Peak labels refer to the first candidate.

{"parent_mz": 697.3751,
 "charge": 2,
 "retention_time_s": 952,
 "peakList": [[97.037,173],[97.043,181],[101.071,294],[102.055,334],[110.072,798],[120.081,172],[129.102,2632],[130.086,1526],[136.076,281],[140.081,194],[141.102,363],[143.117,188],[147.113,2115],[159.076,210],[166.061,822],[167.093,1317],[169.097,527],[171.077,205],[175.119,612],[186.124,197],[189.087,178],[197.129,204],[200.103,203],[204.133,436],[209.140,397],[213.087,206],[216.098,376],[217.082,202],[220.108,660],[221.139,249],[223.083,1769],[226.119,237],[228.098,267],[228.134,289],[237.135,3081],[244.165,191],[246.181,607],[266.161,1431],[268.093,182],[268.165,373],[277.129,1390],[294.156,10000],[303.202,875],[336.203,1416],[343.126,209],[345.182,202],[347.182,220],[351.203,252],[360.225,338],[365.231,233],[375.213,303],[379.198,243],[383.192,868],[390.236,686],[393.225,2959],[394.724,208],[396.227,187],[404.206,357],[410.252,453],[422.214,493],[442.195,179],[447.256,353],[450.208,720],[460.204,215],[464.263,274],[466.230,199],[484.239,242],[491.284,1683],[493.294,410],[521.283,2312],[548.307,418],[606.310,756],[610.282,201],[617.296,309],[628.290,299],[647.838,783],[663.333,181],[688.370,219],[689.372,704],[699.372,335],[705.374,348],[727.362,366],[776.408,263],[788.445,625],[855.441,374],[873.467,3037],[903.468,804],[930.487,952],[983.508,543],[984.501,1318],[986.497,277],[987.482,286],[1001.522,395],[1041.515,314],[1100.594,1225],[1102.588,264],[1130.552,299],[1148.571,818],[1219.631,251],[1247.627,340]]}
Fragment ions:
m/z 147.113: y1+
m/z 246.181: y2+
m/z 303.202: y3+
m/z 390.236: y4+
m/z 491.284: y5+
m/z 606.310: y6+
m/z 705.374: y7+
m/z 776.408: y8+
m/z 873.467: y9+
m/z 1001.522: y10+
m/z 1100.594: y11+
m/z 647.838: y12++
m/z 294.156: b2+
m/z 393.225: b3+
m/z 521.283: b4+
m/z 689.372: b6+
m/z 788.445: b7+
m/z 394.724: b7++
m/z 903.468: b8+
m/z 1148.571: b11+
m/z 1247.627: b12+
m/z 129.102: y1-H2O+
m/z 130.086: y1-NH3+
m/z 983.508: y10-H2O+
m/z 984.501: y10-NH3+
m/z 375.213: b3-H2O+
m/z 986.497: b9-H2O+
m/z 987.482: b9-NH3+
m/z 1130.552: b11-H2O+
m/z 266.161: a2+
m/z 365.231: a3+
m/z 688.370: prec-H2O++
m/z 141.102: PA-CO internal
m/z 169.097: PA internal
m/z 171.077: TS-H2O internal
m/z 189.087: TS internal
m/z 217.082: DT internal
m/z 226.119: QP internal
m/z 228.134: VQ internal
m/z 268.165: PAV internal
m/z 383.192: PAVD internal
m/z 396.227: VQPA internal
m/z 422.214: H(cam)VQ internal
m/z 484.239: PAVDT internal
m/z 101.071: immonium Q
m/z 110.072: immonium H
What it could be: {"VH(cam)VQPAVDTSGVK": "leaning, 70%", "other": "doubtful, 30%"}
Observed mass: 1392.736 Da

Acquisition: The sample was prepared from Homo sapiens. Peptides were produced with trypsin as the protease. How were the spectra acquired? On Q Exactive, using HCD.